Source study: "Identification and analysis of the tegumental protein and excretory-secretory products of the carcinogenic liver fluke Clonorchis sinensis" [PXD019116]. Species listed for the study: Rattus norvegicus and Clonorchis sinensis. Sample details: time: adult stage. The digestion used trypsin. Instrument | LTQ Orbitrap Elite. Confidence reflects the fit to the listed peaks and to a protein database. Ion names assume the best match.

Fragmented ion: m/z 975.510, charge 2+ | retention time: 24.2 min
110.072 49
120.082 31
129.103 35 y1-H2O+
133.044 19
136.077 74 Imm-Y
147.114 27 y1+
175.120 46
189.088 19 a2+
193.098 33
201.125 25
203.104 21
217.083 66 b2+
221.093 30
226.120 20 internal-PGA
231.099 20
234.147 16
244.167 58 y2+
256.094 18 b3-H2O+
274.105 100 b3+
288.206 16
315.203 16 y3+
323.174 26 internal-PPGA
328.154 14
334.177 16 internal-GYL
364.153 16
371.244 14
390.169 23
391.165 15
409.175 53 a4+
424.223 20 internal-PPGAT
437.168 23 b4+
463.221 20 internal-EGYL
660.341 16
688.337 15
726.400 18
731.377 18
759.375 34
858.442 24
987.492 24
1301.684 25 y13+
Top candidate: SEGYLVPPGATYTAVEAPK (prob. 80%)
Measured neutral mass: 1949.005 Da